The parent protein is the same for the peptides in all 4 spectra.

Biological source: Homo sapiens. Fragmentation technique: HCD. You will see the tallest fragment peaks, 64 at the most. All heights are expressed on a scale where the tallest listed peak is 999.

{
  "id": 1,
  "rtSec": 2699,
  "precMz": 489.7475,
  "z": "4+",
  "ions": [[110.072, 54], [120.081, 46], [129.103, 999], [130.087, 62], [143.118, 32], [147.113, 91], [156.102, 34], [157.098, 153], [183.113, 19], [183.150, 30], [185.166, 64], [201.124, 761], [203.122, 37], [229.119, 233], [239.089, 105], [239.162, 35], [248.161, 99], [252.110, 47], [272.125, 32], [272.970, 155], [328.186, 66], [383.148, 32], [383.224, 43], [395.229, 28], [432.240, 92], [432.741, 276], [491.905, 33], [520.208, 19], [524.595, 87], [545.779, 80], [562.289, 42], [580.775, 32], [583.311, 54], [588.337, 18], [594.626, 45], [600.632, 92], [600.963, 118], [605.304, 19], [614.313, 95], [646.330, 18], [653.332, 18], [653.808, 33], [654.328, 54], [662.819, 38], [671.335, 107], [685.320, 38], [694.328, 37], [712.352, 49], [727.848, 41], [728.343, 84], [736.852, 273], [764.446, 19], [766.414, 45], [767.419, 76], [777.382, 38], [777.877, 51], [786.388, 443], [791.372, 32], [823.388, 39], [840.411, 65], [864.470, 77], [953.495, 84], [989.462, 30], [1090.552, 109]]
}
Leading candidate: GVDIVMNHHLQETSFTK
Match confidence: 0.99
What each peak is: 110.072 = imm(H) | 120.081 = imm(F) | 129.103 = a2 | 130.087 = y1-NH3 | 147.113 = y1 | 157.098 = b2 | 201.124 = internal DI-CO | 229.119 = internal DI | 248.161 = y2 | 252.110 = internal NH | 272.125 = b3 | 328.186 = internal VDI | 383.148 = internal MNH | 395.229 = y3 | 520.208 = internal MNHH | 524.595 = y13^3 | 545.779 = y9^2 | 562.289 = y14^3 | 583.311 = y5 | 600.632 = y15^3 | 600.963 = y15^3+i | 605.304 = y10-H2O^2 | 614.313 = y10^2 | 662.819 = y11-NH3^2 | 671.335 = y11^2 | 712.352 = y6 | 727.848 = y12-H2O^2 | 728.343 = y12-NH3^2 | 736.852 = y12^2 | 777.382 = y13-H2O^2 | 777.877 = y13-NH3^2 | 786.388 = y13^2 | 823.388 = y7-NH3 | 840.411 = y7 | 953.495 = y8 | 1090.552 = y9

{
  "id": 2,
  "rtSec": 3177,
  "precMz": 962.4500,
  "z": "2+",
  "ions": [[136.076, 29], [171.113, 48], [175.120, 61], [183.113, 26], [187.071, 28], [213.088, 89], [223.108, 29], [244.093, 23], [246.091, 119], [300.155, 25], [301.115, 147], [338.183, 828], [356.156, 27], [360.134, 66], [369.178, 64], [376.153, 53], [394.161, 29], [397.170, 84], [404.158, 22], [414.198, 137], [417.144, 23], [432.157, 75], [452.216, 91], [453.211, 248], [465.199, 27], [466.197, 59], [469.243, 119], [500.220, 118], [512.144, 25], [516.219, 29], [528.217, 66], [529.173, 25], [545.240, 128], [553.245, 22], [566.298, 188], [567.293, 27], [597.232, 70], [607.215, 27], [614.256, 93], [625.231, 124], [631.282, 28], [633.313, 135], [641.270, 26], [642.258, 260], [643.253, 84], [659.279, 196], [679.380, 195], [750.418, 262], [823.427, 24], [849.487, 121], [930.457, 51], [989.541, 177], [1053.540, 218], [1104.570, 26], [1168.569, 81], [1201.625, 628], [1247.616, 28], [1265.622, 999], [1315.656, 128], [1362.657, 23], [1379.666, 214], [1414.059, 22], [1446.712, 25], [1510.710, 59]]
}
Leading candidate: IGENMNPDGM(ox)VALLDYR
Match confidence: 0.99
What each peak is: 136.076 = imm(Y) | 171.113 = b2 | 175.120 = y1 | 187.071 = internal GE | 213.088 = internal PD | 244.093 = internal EN | 246.091 = internal NM | 300.155 = b3 | 301.115 = internal GEN | 338.183 = y2 | 360.134 = internal NMN | 397.170 = b4-NH3 | 414.198 = b4 | 417.144 = internal PDGM(ox) | 432.157 = internal GENM | 453.211 = y3 | 528.217 = b5-NH3 | 545.240 = b5 | 566.298 = y4 | 633.313 = y11^2 | 641.270 = b6-H2O | 642.258 = b6-NH3 | 659.279 = b6 | 679.380 = y5 | 750.418 = y6 | 849.487 = y7 | 930.457 = precursor-CH4SO^2 | 989.541 = y9-CH4SO | 1053.540 = y9 | 1104.570 = y10-CH4SO | 1168.569 = y10 | 1201.625 = y11-CH4SO | 1247.616 = y11-H2O | 1265.622 = y11 | 1379.666 = y12 | 1446.712 = y13-CH4SO | 1510.710 = y13

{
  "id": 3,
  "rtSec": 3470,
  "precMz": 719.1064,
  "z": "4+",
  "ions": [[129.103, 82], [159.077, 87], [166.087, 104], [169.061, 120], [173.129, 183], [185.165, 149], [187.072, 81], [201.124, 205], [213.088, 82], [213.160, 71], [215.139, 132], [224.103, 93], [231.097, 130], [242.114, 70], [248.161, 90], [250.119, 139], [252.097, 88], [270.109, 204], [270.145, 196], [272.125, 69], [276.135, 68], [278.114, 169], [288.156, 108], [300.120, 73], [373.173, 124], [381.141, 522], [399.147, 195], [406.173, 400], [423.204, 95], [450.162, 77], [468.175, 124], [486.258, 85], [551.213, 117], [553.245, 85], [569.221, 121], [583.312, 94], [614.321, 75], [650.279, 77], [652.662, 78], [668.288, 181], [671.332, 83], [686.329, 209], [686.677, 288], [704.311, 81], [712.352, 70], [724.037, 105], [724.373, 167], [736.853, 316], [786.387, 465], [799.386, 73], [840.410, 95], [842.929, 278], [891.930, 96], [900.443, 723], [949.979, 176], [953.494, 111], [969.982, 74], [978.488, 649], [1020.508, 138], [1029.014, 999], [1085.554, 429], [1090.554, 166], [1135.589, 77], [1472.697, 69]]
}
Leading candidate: EGTESTVITGVDIVMNHHLQETSFTK
Match confidence: 0.99
What each peak is: 129.103 = y1-H2O | 159.077 = a2 | 169.061 = b2-H2O | 173.129 = internal TV-CO | 185.165 = internal VI-CO | 187.072 = b2 | 201.124 = internal TV | 213.088 = internal TE-H2O | 213.160 = internal VI | 215.139 = internal IT | 231.097 = internal TE | 248.161 = y2 | 270.109 = b3-H2O | 270.145 = internal STV-H2O | 272.125 = internal GVD | 288.156 = internal STV | 373.173 = internal TGVD | 399.147 = b4-H2O | 583.312 = y5 | 652.662 = y17^3 | 671.332 = y11^2 | 704.311 = b7 | 712.352 = y6 | 724.037 = y19^3 | 724.373 = y19^3+i | 736.853 = y12^2 | 786.387 = y13^2 | 799.386 = b8-H2O | 840.410 = y7 | 842.929 = y14^2 | 891.930 = y15-NH3^2 | 900.443 = y15^2 | 949.979 = y16^2 | 953.494 = y8 | 969.982 = y17-NH3^2 | 978.488 = y17^2 | 1020.508 = y18-NH3^2 | 1029.014 = y18^2 | 1085.554 = y19^2 | 1090.554 = y9 | 1472.697 = y12

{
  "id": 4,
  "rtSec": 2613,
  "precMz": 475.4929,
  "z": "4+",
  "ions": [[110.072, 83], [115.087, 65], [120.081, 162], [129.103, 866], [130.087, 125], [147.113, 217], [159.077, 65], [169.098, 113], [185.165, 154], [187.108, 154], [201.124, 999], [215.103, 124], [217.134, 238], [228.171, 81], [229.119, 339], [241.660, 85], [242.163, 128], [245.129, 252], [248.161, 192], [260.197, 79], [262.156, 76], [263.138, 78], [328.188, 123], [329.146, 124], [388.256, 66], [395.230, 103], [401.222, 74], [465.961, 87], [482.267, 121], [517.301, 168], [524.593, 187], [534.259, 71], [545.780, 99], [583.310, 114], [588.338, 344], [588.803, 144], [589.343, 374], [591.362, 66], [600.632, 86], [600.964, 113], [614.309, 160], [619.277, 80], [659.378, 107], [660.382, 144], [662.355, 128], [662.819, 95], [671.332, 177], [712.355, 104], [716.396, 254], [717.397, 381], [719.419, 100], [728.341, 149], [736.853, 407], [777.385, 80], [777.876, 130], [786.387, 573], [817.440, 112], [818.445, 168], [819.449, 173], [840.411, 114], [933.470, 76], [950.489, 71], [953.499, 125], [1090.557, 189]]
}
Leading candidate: VDIVMNHHLQETSFTK
Match confidence: 0.99
What each peak is: 110.072 = imm(H) | 120.081 = imm(F) | 129.103 = y1-H2O | 130.087 = y1-NH3 | 147.113 = y1 | 187.108 = a2 | 215.103 = b2 | 248.161 = y2 | 328.188 = b3 | 395.230 = y3 | 482.267 = y4 | 524.593 = y13^3 | 545.780 = y9^2 | 583.310 = y5 | 600.632 = y15^3 | 600.964 = y15^3+i | 614.309 = y10^2 | 662.819 = y11-NH3^2 | 671.332 = y11^2 | 712.355 = y6 | 728.341 = y12-NH3^2 | 736.853 = y12^2 | 777.385 = y13-H2O^2 | 777.876 = y13-NH3^2 | 786.387 = y13^2 | 840.411 = y7 | 953.499 = y8 | 1090.557 = y9
Apparently also in the isolation window: VKPFMTGAAEQIK/3 at m/z 473.93, with 228.171 = b2 | 260.197 = y2 | 388.256 = y3 | 517.301 = y4 | 588.338 = y5 | 659.378 = y6 | 716.396 = y7 | 817.440 = y8

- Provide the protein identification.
  Translationally-controlled tumor protein (TPT1, P13693).

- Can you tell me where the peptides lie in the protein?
  EGTESTVITGVDIVMNHHLQETSFTK (60-85), GVDIVMNHHLQETSFTK (69-85), VDIVMNHHLQETSFTK (70-85), IGENMNPDGMVALLDYR (136-152).

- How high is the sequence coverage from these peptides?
  The sequence coverage is 43 of 172 residues, equal to 25%.